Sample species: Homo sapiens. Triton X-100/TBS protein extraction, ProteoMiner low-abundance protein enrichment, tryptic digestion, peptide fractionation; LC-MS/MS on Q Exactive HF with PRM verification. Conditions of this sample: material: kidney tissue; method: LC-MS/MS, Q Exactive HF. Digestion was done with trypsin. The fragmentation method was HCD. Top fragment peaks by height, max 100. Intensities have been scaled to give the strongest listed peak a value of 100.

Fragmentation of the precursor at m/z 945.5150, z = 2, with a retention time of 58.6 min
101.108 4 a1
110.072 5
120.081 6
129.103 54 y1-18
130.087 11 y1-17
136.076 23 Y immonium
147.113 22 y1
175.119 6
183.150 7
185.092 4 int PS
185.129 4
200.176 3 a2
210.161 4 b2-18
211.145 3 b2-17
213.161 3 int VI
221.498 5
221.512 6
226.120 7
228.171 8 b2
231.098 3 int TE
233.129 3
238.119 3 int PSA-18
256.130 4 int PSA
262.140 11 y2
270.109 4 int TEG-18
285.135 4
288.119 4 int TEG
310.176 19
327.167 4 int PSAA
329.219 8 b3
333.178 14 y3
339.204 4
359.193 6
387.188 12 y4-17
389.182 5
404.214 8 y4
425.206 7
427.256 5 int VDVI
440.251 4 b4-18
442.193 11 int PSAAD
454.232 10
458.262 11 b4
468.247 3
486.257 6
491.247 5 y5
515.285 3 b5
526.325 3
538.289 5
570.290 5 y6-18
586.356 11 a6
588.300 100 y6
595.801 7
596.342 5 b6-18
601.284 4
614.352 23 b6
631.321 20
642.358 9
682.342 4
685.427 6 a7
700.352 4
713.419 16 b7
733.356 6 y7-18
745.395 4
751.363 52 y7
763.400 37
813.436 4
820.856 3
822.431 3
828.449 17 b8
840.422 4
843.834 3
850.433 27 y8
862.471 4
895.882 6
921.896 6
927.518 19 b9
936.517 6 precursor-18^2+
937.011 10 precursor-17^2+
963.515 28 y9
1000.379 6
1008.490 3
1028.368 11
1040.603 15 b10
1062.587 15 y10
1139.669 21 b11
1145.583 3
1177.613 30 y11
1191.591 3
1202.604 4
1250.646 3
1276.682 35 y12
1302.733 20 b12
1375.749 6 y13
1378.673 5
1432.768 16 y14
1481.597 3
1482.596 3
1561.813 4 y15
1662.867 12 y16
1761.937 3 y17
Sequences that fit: {"KVTEGVVDVIVYPSAADK": "99%"}
Precursor error: +0.5 ppm
Bond coverage: 17 of 17